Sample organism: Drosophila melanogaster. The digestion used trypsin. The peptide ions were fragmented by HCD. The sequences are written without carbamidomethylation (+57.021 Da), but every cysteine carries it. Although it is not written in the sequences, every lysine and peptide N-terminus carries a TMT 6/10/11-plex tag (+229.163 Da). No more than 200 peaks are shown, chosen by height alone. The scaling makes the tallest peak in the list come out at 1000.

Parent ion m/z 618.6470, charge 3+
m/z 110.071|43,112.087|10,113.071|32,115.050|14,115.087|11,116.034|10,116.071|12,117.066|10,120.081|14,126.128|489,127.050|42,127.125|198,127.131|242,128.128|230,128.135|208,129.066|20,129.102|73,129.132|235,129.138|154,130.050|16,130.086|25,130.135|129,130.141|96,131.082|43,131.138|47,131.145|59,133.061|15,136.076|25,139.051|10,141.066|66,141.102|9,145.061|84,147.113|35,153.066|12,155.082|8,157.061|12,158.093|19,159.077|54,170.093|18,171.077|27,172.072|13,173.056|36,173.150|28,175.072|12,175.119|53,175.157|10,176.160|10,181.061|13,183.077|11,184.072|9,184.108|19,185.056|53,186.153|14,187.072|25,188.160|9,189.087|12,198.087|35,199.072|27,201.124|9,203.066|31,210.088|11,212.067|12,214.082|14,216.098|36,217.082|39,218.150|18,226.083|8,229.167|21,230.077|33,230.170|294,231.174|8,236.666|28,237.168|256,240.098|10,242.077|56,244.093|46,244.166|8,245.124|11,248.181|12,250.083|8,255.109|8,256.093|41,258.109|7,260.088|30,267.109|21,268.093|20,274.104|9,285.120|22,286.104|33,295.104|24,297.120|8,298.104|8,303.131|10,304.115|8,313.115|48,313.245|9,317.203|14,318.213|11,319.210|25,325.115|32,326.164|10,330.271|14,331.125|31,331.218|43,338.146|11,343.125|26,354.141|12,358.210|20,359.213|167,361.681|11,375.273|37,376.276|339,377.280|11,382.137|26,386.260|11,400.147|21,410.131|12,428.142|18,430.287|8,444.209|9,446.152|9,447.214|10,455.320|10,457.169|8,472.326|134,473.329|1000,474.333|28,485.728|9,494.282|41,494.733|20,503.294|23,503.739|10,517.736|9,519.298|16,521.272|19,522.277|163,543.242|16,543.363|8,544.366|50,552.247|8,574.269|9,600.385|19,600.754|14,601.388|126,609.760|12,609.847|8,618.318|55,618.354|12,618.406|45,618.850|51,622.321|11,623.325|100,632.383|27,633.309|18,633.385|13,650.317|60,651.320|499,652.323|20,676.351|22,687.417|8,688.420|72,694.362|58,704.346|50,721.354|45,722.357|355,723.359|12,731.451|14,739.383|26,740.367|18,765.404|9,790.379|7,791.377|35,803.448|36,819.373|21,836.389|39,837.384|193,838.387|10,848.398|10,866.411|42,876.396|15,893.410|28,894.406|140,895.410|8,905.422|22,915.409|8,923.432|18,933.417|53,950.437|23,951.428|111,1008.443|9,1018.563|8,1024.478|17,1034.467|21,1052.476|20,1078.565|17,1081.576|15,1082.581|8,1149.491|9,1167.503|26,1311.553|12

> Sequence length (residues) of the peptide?
Residue count: 14.

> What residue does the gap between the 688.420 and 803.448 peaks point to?
The gap amounts to 115.028; the matching residue is aspartate (D) at residue mass 115.027.

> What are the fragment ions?
376.276  y1 +K
473.329  y2 +P
237.168  y2++
544.366  y3 +A
601.388  y4 +G
688.420  y5 +S
803.448  y6 +D
359.213  b1 +E
522.277  b2 +Y
651.320  b3 +E
722.357  b4 +A
950.437  b7 +NGG
455.320  y2-H2O
633.309  b3-H2O
704.346  b4-H2O
819.373  b5-NH3
876.396  b6-NH3
933.417  b7-NH3
1034.467  b8-NH3
1149.491  b9-NH3
331.218  a1
494.282  a2
623.325  a3
694.362  a4
115.050  int(GG)
117.066  int(SG-CO)
127.050  int(SG-H2O)
129.066  int(GA)
131.082  int(GT-CO)
141.066  int(GT-H2O)
145.061  int(SG)
159.077  int(GT)
172.072  int(NG)
175.072  int(DS-CO)
185.056  int(DS-H2O)
189.087  int(TD-CO)
198.087  int(GGT-H2O)
199.072  int(TD-H2O)
203.066  int(DS)
216.098  int(GGT)
217.082  int(TD)
242.077  int(DSG-H2O)
256.093  int(GTD-H2O)
260.088  int(DSG)
274.104  int(GTD)
286.104  int(TDS-H2O)
304.115  int(TDS)
331.125  int(GGTD)
136.076  imm. Y
230.170  tag ion
126.128  tag reporter
127.125  tag reporter
127.131  tag reporter
128.128  tag reporter
128.135  tag reporter
129.132  tag reporter
129.138  tag reporter
130.135  tag reporter
130.141  tag reporter
131.138  tag reporter
131.145  tag reporter
231.174  tag ion 13C
377.280  y1 13C
474.333  y2 13C
652.323  b3 13C
723.359  b4 13C

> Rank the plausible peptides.
EYEANGGTDSGAPK - 99%

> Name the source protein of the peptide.
High mobility group protein Z (HmgZ, Q06943), residues 70 to 83.

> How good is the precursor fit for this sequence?
The theoretical m/z is 618.6476, which gives an error of -0.9 ppm.

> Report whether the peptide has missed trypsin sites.
None.

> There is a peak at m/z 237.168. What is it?
At m/z 237.168: y2++, corresponding to the last 2 residues (PK), charge 2+.